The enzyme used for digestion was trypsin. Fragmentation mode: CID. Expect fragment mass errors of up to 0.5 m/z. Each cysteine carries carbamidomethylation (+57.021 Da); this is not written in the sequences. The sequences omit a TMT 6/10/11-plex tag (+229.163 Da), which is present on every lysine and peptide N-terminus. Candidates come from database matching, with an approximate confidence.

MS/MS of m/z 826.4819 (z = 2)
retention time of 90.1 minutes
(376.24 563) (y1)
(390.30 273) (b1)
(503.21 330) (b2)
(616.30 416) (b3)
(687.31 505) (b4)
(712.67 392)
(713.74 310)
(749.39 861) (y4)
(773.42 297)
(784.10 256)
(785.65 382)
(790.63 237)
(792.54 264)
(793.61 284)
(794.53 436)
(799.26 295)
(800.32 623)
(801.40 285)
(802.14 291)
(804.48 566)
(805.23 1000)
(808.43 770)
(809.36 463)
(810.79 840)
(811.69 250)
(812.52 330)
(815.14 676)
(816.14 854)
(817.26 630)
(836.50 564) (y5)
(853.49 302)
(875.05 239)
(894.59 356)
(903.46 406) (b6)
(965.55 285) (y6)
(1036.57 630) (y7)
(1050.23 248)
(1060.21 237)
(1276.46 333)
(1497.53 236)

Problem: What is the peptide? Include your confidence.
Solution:
- CLLAESPYIK [99%]

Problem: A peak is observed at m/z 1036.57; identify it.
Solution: At m/z 1036.57: y7, corresponding to the last 7 residues (AESPYIK), charge 1+.